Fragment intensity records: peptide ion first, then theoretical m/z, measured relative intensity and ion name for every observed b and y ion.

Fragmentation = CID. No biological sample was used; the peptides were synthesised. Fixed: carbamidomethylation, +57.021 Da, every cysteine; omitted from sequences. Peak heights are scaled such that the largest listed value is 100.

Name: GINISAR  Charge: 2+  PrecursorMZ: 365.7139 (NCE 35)
171.113 ... 29 = b2+
175.119 ... 1 = y1+
246.156 ... 6 = y2+
280.661 ... 25 = y5++
285.156 ... 19 = b3+
333.188 ... 40 = y3+
398.240 ... 21 = b4+
446.272 ... 23 = y4+
485.272 ... 5 = b5+
560.315 ... 100 = y5+

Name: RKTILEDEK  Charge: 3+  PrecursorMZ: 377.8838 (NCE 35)
143.105 ... 7 = b2++
147.113 ... 2 = y1+
250.171 ... 5 = b4++
276.155 ... 36 = y2+
285.203 ... 6 = b2+
306.713 ... 4 = b5++
317.158 ... 3 = y5++
371.235 ... 2 = b6++
386.251 ... 1 = b3+
391.182 ... 3 = y3+
428.748 ... 100 = b7++
488.271 ... 2 = y8++
493.269 ... 5 = b8++
499.335 ... 24 = b4+
520.225 ... 8 = y4+
612.419 ... 3 = b5+
633.309 ... 8 = y5+

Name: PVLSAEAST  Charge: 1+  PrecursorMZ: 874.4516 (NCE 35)
310.213 ... 6 = b3+
397.245 ... 6 = b4+
468.282 ... 11 = b5+
565.246 ... 5 = y6+
597.324 ... 44 = b6+
668.361 ... 100 = b7+
678.330 ... 9 = y7+
755.393 ... 86 = b8+

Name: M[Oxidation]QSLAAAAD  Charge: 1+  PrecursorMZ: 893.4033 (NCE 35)
347.156 ... 2 = y4+
418.193 ... 1 = y5+
476.217 ... 7 = b4+
531.277 ... 1 = y6+
547.254 ... 15 = b5+
618.309 ... 35 = y7+
689.329 ... 100 = b7+

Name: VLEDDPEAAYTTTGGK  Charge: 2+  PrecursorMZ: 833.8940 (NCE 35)
261.156 ... 2 = y3+
342.202 ... 10 = b3+
362.203 ... 4 = y4+
457.229 ... 6 = b4+
463.251 ... 8 = y5+
499.743 ... 4 = y10++
548.269 ... 7 = y11++
564.299 ... 27 = y6+
572.256 ... 32 = b5+
605.783 ... 2 = y12++
663.296 ... 2 = y13++
669.309 ... 4 = b6+
727.362 ... 49 = y7+
784.360 ... 10 = y15++
798.352 ... 41 = b7+
869.389 ... 29 = b8+
940.426 ... 19 = b9+
998.479 ... 6 = y10+
1095.532 ... 100 = y11+
1103.489 ... 13 = b10+
1204.537 ... 4 = b11+
1210.559 ... 21 = y12+
1305.584 ... 3 = b12+
1325.586 ... 24 = y13+
1406.632 ... 2 = b13+
1454.628 ... 14 = y14+

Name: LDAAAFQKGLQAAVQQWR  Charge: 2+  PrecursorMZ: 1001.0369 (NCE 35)
300.155 ... 1 = b3+
361.198 ... 6 = y2+
371.193 ... 2 = b4+
442.230 ... 3 = b5+
489.257 ... 10 = y3+
589.298 ... 6 = b6+
617.315 ... 23 = y4+
643.349 ... 5 = b13++
706.891 ... 3 = y12++
716.384 ... 18 = y5+
717.357 ... 15 = b7+
780.426 ... 19 = y13++
787.421 ... 20 = y6+
815.944 ... 16 = y14++
845.452 ... 6 = b8+
851.463 ... 8 = y15++
858.458 ... 30 = y7+
886.981 ... 100 = y16++
902.473 ... 6 = b9+
944.495 ... 4 = y17++
986.517 ... 25 = y8+
1015.557 ... 7 = b10+
1099.601 ... 14 = y9+
1143.616 ... 8 = b11+
1156.622 ... 89 = y10+
1214.653 ... 7 = b12+
1284.717 ... 37 = y11+
1285.690 ... 30 = b13+
1384.758 ... 10 = b14+
1412.776 ... 17 = y12+
1512.817 ... 4 = b15+
1559.844 ... 8 = y13+
1630.881 ... 3 = y14+
1640.875 ... 2 = b16+
1826.955 ... 3 = b17+

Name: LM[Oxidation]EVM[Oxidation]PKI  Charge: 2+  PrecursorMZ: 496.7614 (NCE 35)
252.646 ... 3 = y4++
260.197 ... 5 = y2+
261.127 ... 27 = b2+
357.250 ... 50 = y3+
390.169 ... 13 = b3+
431.214 ... 7 = b7++
440.219 ... 33 = y7++
489.238 ... 7 = b4+
504.285 ... 11 = y4+
603.353 ... 20 = y5+
636.273 ... 34 = b5+
732.396 ... 100 = y6+
733.326 ... 37 = b6+
861.421 ... 3 = b7+
879.431 ... 10 = y7+